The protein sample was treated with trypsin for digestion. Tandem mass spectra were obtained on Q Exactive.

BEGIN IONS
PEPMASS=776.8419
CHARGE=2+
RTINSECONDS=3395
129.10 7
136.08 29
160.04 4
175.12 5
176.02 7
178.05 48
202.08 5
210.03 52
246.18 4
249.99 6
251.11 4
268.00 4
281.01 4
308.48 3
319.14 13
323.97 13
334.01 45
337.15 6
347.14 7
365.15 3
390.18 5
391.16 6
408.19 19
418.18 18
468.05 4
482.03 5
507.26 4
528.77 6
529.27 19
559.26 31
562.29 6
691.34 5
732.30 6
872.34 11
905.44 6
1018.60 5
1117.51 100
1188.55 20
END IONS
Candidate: GGSYAPDDVEGSGDVK
Posterior probability: 90%
Mods: none | Chemical formula: C64H97N17O28 | Precursor mass error: +0.2 ppm | Explained intensity: 46% | Bond coverage: 7 of 15 | Measured neutral mass: 1551.669 Da | Order not shown by the fragments: G1-S3, P6-D7, D8-V9, G11-D14, V15-K16
Marked peaks:
246.18	y2
562.29	y6
691.34	y7
905.44	y9
1117.51	y11
559.26	y11^2+
1188.55	y12
202.08	b3
365.15	b4
129.10	y1-H2O
347.14	b4-H2O
418.18	b5-H2O
337.15	a4
251.11	internal SY
136.08	imm(Y)